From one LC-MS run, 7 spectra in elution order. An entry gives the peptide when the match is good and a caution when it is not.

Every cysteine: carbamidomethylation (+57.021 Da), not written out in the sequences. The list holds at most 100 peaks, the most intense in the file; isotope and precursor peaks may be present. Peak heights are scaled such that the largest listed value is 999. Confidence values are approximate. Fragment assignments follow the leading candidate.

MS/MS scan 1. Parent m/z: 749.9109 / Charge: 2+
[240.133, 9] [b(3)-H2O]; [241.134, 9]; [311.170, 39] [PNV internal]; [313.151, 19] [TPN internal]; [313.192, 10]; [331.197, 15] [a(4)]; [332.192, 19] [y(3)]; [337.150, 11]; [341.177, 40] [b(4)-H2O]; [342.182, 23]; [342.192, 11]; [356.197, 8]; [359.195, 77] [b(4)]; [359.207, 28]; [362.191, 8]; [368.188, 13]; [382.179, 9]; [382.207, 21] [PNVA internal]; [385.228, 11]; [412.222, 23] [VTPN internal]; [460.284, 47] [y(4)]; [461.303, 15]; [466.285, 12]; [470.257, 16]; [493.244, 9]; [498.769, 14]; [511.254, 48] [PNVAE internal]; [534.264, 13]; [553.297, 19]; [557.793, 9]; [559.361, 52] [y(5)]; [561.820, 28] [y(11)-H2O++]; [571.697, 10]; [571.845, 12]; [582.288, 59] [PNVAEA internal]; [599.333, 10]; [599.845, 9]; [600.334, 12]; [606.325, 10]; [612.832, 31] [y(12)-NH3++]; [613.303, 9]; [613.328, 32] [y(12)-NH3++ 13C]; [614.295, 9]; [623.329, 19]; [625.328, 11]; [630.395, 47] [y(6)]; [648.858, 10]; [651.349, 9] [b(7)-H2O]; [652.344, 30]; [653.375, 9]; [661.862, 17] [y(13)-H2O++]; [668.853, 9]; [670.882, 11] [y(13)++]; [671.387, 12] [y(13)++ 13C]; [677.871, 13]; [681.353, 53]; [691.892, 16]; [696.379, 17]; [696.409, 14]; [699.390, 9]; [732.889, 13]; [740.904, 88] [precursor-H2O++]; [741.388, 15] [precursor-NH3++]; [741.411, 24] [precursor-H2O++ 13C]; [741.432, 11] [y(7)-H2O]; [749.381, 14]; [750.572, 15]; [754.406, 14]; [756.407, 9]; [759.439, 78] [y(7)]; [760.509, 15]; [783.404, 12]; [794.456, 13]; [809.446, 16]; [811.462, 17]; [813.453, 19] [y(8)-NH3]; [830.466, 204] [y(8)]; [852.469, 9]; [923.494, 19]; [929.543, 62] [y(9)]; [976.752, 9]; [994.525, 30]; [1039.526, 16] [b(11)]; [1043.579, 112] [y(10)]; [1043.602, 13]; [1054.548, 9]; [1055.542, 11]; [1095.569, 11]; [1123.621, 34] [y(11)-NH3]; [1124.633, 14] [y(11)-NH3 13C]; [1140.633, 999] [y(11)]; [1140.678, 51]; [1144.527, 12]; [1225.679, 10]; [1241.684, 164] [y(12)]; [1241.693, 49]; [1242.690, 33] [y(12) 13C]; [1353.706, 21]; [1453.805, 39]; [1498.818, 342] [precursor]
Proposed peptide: GTVTPNVAEAVKNAK (prob. 0.99)
Precursor error: -5.2 ppm
Source protein: Large ribosomal subunit protein uL1 (rplA, P0A7L2)
Species: Escherichia coli
Measured neutral mass: 1497.807 Da
Specificity: one end was not made by the enzyme

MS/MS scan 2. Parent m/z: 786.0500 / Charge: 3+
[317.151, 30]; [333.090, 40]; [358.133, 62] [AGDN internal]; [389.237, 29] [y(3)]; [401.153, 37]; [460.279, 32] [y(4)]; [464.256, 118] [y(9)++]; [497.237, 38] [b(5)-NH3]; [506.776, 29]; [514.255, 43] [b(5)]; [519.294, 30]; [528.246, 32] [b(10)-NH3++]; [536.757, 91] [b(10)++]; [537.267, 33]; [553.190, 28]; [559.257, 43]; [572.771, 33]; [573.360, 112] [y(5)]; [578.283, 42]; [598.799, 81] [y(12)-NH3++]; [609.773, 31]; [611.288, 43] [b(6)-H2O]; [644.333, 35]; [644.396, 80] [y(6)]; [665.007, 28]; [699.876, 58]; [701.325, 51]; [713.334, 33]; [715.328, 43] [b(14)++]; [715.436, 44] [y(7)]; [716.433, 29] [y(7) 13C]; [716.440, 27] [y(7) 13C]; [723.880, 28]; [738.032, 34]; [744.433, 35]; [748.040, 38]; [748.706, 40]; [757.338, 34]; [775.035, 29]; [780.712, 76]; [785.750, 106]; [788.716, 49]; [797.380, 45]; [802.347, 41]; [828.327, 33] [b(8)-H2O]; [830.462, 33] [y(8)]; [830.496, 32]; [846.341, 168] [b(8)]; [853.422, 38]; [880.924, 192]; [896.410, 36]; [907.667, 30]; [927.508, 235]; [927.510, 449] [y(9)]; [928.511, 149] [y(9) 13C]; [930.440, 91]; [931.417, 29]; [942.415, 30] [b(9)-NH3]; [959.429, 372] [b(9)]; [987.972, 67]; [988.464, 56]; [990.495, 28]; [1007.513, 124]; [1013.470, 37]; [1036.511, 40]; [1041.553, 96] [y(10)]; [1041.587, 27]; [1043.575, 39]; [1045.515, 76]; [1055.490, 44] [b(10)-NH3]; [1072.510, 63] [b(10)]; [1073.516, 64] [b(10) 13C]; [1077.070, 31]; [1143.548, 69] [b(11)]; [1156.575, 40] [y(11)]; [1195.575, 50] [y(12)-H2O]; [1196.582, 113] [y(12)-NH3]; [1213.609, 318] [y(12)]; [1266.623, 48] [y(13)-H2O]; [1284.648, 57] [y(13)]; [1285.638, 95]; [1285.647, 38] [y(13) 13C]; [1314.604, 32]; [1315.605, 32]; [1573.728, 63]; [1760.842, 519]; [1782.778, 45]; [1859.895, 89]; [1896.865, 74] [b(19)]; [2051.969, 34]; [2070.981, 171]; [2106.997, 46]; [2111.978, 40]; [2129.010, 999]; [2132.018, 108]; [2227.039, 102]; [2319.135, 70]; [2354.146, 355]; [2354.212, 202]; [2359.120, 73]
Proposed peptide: EKGAQN(+0.98)GCIIAGDNPDAALALEK (prob. 0.95)
Precursor error: -4.0 ppm
Source protein: Carbamoyl phosphate synthase small chain (carA, P0A6F2)
Species: Escherichia coli
Measured neutral mass: 2355.128 Da

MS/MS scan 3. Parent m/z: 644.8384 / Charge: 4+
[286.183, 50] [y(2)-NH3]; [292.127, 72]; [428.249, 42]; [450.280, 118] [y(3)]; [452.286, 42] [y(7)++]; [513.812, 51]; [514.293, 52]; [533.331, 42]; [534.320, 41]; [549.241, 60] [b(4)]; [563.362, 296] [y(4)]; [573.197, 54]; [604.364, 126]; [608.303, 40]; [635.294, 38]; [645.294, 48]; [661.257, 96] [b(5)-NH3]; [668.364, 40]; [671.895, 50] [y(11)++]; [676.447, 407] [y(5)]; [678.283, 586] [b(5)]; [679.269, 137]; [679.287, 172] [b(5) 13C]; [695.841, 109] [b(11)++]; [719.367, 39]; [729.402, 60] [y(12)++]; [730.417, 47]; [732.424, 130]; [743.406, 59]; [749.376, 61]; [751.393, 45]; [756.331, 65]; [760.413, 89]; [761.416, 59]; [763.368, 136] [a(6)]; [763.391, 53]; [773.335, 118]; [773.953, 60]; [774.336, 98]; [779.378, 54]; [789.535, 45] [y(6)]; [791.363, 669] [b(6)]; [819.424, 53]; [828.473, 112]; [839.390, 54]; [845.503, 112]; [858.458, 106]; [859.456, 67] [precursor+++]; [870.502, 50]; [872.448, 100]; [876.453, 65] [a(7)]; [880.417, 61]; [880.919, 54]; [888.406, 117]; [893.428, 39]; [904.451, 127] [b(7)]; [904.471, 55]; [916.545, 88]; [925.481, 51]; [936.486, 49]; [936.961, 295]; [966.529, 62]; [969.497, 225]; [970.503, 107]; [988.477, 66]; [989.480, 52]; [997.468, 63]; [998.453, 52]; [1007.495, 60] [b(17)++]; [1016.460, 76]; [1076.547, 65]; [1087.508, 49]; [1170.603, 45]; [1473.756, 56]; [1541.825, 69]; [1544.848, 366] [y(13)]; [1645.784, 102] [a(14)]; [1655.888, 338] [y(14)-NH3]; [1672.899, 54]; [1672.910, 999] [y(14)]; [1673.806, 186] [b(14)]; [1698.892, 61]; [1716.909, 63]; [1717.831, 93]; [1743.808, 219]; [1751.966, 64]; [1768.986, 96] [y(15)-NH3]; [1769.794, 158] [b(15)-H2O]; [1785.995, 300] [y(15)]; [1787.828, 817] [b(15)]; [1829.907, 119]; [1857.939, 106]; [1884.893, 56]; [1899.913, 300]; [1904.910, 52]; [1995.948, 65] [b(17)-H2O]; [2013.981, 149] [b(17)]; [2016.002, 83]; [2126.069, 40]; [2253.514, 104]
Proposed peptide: (+43.01)-RYEGEIIQSDRPGENILLFKR (prob. 0.80)
Measured neutral mass: 2575.324 Da

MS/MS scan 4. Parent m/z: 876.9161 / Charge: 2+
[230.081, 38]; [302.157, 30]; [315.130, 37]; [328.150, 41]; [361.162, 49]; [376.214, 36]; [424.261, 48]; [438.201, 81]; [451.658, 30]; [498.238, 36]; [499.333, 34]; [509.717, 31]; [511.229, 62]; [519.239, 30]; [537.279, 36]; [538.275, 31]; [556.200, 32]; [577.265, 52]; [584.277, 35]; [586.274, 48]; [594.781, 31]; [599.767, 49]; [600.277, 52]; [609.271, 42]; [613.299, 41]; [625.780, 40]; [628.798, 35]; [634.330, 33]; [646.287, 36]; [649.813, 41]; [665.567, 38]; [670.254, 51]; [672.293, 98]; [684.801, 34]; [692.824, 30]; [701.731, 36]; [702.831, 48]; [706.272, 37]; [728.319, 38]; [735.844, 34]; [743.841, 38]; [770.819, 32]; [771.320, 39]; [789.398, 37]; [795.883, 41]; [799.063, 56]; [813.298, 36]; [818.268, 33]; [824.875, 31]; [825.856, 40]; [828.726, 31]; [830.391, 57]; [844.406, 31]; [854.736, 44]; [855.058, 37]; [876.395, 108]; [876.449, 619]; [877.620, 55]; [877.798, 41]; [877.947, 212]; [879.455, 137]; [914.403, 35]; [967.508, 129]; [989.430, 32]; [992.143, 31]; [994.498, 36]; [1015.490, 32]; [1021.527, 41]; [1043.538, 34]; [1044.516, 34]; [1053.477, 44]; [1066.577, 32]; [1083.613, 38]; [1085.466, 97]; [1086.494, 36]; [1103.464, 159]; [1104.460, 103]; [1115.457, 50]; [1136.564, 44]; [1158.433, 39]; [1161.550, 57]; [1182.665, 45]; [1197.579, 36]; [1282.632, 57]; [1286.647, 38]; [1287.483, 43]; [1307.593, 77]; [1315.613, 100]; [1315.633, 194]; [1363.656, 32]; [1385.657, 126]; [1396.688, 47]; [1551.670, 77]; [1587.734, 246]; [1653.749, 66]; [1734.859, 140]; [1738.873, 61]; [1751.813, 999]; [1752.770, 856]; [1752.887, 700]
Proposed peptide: not identified
Measured neutral mass: 1751.818 Da

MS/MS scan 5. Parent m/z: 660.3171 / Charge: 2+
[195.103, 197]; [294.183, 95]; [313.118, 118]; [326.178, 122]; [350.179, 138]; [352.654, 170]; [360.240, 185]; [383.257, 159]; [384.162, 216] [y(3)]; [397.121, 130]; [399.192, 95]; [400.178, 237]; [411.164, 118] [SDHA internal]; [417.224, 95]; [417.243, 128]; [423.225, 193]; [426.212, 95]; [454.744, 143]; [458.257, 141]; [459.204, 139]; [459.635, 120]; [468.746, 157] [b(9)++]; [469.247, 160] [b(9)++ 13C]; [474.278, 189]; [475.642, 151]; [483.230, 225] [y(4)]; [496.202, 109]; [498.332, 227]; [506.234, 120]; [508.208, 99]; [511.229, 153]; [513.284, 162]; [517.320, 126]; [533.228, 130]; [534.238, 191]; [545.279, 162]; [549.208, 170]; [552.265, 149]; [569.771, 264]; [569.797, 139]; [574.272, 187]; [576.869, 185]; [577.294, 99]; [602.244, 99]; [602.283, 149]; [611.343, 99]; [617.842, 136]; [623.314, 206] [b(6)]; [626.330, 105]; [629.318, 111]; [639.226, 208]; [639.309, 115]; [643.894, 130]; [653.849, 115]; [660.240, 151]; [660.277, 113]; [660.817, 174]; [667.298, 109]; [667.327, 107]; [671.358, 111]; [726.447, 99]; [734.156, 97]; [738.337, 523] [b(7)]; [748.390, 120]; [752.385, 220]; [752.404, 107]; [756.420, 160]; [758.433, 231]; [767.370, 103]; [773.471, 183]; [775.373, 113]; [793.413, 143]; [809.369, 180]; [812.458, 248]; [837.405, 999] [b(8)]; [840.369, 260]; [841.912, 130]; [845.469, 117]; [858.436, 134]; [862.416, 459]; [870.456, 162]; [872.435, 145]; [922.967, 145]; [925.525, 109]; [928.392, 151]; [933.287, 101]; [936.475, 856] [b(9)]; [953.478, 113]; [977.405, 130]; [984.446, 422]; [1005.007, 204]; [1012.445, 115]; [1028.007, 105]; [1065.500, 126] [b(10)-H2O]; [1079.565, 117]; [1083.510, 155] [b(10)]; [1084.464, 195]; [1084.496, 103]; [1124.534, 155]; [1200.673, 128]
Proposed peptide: VSDHALDVVM(+15.99)FA (prob. 0.55)
Measured neutral mass: 1318.620 Da

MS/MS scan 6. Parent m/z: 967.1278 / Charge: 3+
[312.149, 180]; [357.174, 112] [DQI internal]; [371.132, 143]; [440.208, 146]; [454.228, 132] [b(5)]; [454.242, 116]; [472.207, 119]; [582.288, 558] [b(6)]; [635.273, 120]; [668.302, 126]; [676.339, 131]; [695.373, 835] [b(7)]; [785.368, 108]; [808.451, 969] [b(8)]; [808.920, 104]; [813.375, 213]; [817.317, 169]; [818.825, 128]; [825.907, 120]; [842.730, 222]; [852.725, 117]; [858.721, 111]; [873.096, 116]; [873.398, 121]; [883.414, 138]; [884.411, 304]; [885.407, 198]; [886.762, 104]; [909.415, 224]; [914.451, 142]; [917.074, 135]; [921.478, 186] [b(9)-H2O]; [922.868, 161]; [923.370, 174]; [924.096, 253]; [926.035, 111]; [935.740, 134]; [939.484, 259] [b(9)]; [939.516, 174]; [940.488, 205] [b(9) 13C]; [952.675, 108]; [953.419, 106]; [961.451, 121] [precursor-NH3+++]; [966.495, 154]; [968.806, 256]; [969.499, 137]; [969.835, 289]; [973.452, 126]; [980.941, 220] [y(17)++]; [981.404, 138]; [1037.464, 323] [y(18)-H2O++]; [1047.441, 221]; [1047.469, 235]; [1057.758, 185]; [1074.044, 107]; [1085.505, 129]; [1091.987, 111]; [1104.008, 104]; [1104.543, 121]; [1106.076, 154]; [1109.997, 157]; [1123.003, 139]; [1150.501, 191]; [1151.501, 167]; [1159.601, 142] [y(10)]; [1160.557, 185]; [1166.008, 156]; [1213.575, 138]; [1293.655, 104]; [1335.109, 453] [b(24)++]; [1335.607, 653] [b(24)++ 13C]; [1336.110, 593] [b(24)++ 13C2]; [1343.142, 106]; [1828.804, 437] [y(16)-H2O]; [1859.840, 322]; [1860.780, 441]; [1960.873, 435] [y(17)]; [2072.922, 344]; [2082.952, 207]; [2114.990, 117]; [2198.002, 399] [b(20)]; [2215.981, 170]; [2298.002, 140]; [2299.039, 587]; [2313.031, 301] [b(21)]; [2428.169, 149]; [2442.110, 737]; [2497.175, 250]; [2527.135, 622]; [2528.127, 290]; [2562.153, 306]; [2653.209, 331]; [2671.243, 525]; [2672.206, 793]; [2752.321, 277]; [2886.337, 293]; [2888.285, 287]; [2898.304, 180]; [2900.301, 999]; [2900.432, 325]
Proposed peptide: AAPDVQLLMNDSQNDQSKQNDQIDVL (prob. 0.90)
Precursor error: -1.7 ppm
Source protein: D-galactose/methyl-galactoside binding periplasmic protein MglB (mglB, P0AEE5)
Species: Escherichia coli
Measured neutral mass: 2898.362 Da
Specificity: one end was not made by the enzyme

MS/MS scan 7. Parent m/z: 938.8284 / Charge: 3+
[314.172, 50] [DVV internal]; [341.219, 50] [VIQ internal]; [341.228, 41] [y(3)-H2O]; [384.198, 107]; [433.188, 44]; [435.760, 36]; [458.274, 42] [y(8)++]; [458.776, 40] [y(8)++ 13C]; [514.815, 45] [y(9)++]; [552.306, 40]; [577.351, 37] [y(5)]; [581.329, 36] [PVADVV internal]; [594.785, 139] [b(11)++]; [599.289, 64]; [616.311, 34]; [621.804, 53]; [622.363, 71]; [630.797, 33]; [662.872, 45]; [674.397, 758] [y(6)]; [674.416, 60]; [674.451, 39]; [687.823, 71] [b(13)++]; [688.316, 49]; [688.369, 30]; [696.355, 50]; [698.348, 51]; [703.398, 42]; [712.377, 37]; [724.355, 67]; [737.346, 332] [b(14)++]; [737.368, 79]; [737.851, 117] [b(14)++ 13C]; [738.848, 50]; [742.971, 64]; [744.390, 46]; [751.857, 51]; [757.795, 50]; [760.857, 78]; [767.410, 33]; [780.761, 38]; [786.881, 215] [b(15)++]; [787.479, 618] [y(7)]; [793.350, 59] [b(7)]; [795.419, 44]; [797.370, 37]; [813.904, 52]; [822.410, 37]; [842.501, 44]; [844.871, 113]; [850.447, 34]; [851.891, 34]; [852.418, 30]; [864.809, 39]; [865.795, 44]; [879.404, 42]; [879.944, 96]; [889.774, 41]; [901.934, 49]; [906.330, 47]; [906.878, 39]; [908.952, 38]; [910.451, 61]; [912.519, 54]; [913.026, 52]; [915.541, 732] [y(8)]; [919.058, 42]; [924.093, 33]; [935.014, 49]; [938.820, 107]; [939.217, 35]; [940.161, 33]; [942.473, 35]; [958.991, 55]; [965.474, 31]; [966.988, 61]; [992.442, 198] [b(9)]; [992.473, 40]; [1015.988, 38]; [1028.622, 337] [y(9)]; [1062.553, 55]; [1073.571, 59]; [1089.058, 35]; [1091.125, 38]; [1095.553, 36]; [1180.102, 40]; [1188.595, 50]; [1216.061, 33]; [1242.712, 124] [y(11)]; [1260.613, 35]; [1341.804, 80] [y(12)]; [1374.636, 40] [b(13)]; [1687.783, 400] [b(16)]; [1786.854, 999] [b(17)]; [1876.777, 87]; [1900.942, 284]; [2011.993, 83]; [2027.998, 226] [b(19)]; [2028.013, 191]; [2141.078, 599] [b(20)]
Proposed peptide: DVHEPSQAQPVADVVDVIQLPAFLAR (prob. 0.90)
Precursor error: -2.8 ppm
Source protein: 2-dehydro-3-deoxyphosphooctonate aldolase (kdsA, Q8XDE7)
Species: Escherichia coli
Measured neutral mass: 2813.463 Da
Specificity: one end was not made by the enzyme

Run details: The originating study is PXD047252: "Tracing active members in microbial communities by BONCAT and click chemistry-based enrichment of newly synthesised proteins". Species in the dataset: Saccharomyces cerevisiae and Escherichia coli str. K-12 substr. W3110. Ball-mill lysis, acetone or methanol/chloroform protein extraction, click-chemistry biotin tagging, enrichment on amino acid-blocked streptavidin beads with DTT elution, FASP tryptic digestion; nanoLC timsTOF Pro in PASEF mode. Protease used: trypsin. Instrument used: Bruker Daltonics timsTOF series.